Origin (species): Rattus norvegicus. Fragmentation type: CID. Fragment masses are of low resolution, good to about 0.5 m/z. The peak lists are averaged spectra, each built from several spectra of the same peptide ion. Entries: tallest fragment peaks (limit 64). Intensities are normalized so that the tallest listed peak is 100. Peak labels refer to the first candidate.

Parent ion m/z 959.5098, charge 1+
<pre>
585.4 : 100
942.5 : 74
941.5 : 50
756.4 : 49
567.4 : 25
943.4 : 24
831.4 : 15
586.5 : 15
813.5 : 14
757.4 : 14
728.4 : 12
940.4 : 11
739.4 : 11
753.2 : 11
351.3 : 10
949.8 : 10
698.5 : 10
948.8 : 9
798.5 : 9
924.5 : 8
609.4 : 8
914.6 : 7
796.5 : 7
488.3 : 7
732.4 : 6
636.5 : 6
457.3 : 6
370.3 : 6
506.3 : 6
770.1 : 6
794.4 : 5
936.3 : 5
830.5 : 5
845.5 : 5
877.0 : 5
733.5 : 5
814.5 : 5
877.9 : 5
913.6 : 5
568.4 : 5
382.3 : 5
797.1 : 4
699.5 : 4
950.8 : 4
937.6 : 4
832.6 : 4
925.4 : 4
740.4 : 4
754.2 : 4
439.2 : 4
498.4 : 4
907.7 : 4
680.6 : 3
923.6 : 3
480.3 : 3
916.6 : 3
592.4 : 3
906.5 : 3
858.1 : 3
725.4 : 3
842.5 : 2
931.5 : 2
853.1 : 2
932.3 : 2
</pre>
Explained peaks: 351.3 y3, 585.4 y5, 698.5 y6, 756.4 b6, 813.5 b7, 728.4 a6, 941.5 precursor-H2O, 942.5 precursor-NH3, 586.5 y5 13C, 699.5 y6 13C, 757.4 b6 13C, 814.5 b7 13C
Best hit: NFLPHFGK
Estimated confidence: 99%
PTMs: none | Elemental formula: C47H66N12O10 | Calculated mass: 958.5025 Da | Share of listed intensity explained: 53% | Bonds covered: 5 of 7